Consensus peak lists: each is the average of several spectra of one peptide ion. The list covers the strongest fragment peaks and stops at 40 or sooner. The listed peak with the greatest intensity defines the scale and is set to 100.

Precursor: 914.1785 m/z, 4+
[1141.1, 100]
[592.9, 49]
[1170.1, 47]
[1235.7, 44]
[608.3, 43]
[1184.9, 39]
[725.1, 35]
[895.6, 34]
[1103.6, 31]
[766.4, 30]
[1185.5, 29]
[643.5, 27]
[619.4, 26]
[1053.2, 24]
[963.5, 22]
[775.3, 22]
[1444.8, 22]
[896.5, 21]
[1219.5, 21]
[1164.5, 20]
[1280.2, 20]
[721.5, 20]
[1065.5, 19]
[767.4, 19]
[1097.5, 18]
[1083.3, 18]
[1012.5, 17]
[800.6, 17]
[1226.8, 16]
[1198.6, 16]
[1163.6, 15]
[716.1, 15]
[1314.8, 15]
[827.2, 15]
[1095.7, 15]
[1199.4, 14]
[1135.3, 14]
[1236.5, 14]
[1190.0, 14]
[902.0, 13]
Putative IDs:
1) DLRPIC[Carbamidomethyl]GTDGVTYTNDC[Carbamidomethyl]LLC[Carbamidomethyl]AYSIEFGTNISK, 0.90
PTMs: carbamidomethylation on C6, carbamidomethylation on C17 and carbamidomethylation on C20 | Elemental formula: C156H245N41O54S3 | Backbone bonds with an ion: 10 of 31 | Source protein: Ovomucoid (P01005) | Residues: 49-80 | Protein's organism: Gallus gallus
Fragment assignments: 592.9 [b11++], 1235.7 [y21++], 725.1 [b13++], 895.6 [y8], 1103.6 [y19++], 766.4 [y7], 1185.5 [y20++], 643.5 [b12++], 619.4 [y6], 1053.2 [y18++], 1444.8 [b25++], 896.5 [y8 isotope], 1280.2 [b22++], 767.4 [y7 isotope], 1083.3 [b19++], 1226.8 [y21-H2O++], 1198.6 [b21++], 1314.8 [b23-H2O++], 1095.7 [y10]

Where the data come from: Origin (species): Gallus gallus. The fragmentation method was CID. MS2 resolution: low (0.5 m/z tolerance).